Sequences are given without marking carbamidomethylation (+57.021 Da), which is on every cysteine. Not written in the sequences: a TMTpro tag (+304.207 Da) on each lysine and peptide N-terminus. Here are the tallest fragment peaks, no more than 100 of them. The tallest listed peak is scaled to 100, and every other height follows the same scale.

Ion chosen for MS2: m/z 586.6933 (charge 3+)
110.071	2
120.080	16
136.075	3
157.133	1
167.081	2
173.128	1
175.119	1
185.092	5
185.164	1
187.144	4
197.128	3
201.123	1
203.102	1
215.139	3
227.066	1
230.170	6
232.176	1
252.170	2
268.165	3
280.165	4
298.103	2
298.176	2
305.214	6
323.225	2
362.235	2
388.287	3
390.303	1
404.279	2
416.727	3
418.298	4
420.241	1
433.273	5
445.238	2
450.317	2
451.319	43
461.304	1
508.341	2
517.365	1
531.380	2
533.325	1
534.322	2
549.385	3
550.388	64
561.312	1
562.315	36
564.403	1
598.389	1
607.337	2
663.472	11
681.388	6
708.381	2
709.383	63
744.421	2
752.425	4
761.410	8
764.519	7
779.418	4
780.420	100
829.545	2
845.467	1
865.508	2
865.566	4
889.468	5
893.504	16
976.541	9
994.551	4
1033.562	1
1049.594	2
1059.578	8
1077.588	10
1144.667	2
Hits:
#1 GAEFALTTIVK - 99%
Modifications: only the fixed ones
Calculated mass: 1757.0584 Da
Precursor error: -0.2 ppm
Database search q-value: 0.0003
Source protein: B-TFIID TATA-box binding protein associated factor 1 (Btaf1, E9QAE3)
Protein positions: 1025-1035
Neutral mass: 1757.058 Da
Stretches of unproven order: none
Matched peaks: imm F 120.080, int. TT-18 185.092, int. LT-28 187.144, int. LT-18 197.128, int. TT 203.102, int. LT 215.139, tag ion 305.214, b1 362.235, b2 433.273, y1 451.319, a3 534.322, y2 550.388, b3 562.315, y3 663.472, a4 681.388, b4 709.383, a5 752.425, y4 764.519, b5 780.420, a6 865.508, y5 865.566, b6 893.504, b7-18 976.541, b7 994.551, b8-18 1077.588

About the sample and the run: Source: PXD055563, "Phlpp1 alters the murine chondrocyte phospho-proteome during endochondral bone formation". The origin of the sample is Mus musculus. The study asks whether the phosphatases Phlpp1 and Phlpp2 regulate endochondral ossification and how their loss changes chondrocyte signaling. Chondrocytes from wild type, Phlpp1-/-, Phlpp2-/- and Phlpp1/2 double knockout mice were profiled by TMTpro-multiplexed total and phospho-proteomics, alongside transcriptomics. The sample: material: chondrocytes; extract: total protein (unenriched); fraction: 01. Proteolysis: trypsin. Spectrometer: Orbitrap Fusion Lumos.